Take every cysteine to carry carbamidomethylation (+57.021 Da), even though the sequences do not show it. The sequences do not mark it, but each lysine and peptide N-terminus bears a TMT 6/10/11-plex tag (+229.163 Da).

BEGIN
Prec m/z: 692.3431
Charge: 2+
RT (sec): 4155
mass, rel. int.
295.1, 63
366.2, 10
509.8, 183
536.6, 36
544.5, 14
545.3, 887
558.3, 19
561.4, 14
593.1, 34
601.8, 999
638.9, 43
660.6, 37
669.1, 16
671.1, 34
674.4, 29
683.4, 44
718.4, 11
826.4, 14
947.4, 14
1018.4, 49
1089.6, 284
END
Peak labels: 295.1: y2; 366.2: y3; 826.4: y7; 558.3: b3; 718.4: b4; 947.4: b6; 1018.4: b7; 509.8: b7++; 1089.6: b8; 683.4: precursor-H2O++
Likeliest peptide: SQICDNAALY (confidence 90%)
Mods: only the fixed ones; Formula: C56[13C]4H95N14[15N]O20S; Calculated monoisotopic mass: 1382.6703 Da; Precursor mass error: +1.0 ppm; Explained intensity: 24%; Backbone bonds with an ion: 5 of 9; From protein: Exportin-2 (CSE1L, P55060); Location: 269-278

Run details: The specimen is from Homo sapiens. Conditions of this sample: run type: fraction series; strain: Jurkat; material: cells; health: T-cell acute lymphoblastic leukemia cell line; time: 4 hours; tmt channels: vehicle (DMSO) x3, ALV1 1 µM, ALV2 1 µM; fraction: 3. Proteins were digested with trypsin. The mass spectrometer used was Orbitrap Fusion Lumos, with CID as the fragmentation method. Fragment tolerance: 0.5 m/z.